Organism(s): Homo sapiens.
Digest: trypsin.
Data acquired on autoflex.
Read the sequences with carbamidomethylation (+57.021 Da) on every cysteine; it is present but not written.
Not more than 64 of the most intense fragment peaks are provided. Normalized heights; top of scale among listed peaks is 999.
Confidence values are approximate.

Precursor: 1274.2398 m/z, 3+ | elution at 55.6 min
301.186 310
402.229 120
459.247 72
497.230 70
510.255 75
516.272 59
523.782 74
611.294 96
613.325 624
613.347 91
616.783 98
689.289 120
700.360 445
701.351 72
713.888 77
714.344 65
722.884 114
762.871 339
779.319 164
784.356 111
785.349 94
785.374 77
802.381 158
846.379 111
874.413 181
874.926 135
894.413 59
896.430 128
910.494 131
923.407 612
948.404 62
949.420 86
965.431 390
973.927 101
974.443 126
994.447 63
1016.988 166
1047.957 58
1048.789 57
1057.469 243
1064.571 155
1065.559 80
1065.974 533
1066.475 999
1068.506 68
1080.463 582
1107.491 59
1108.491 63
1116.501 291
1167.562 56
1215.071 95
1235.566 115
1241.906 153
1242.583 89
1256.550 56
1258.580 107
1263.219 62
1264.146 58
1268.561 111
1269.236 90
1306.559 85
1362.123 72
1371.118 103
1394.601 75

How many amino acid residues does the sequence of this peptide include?
It contains 38 residues.

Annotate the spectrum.
301.186 -> y3, 402.229 -> y4, 459.247 -> y5, 510.255 -> internal-PESPV, 516.272 -> y6, 523.782 -> y12-H2O++, 613.325 -> y7, 689.289 -> b7, 700.360 -> y8, 713.888 -> y16-H3PO4++, 714.344 -> y15++, 762.871 -> y16++, 784.356 -> b8-H2O, 785.349 -> b8-NH3, 802.381 -> b8, 846.379 -> y17++, 874.413 -> y19-H3PO4++, 910.494 -> y10, 923.407 -> y19++, 948.404 -> b9-NH3, 965.431 -> b9, 973.927 -> y20++, 1016.988 -> y22-H3PO4++, 1057.469 -> y22-NH3++, 1064.571 -> y12, 1065.974 -> y22++, 1066.475 -> y22++ 13C, 1080.463 -> b10, 1107.491 -> y23-H2O++, 1116.501 -> y23++, 1268.561 -> precursor-NH3+++, 1306.559 -> b12, 1362.123 -> y28-H2O++, 1371.118 -> y28++

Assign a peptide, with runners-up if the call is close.
  AMVADNSLYDPESPVTPSTPGS[Phospho]PPVS[Phospho]PGPLSPGGTPGK 98%

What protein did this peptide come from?
RELT-like protein 1 (RELL1, Q8IUW5), residues 136 to 173.